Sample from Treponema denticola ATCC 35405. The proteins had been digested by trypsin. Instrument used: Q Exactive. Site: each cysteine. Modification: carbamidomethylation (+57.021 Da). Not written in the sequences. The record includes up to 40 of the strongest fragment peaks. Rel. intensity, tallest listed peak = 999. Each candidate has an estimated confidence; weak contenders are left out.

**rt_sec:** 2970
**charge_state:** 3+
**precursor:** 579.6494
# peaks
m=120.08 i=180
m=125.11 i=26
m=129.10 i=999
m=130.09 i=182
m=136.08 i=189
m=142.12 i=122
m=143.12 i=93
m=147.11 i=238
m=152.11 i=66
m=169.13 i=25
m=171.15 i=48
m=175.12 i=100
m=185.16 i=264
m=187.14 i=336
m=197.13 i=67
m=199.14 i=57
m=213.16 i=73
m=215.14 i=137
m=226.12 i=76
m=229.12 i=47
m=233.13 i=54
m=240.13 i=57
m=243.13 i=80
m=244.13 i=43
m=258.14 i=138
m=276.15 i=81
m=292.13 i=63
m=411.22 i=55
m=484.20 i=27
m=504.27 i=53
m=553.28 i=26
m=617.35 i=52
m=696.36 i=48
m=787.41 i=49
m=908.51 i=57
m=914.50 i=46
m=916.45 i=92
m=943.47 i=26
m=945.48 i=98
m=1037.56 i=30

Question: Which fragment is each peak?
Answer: y1 +K (147.11) | y2 +E (276.15) | y4 +EV (504.27) | y5 +I (617.35) | y7 +YK (908.51) | y8 +E (1037.56) | b2 +LT (215.14) | y1-H2O (129.10) | y1-NH3 (130.09) | y2-H2O (258.14) | y11-H2O(2+) (696.36) | b2-H2O (197.13) | b13-NH3(2+) (787.41) | a2 (187.14) | imm. Y (136.08)

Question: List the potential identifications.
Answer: {"LTIEDKEYKIEVEK": "99%"}

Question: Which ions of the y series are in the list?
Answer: y1, y2, y4, y5, y7 and y8.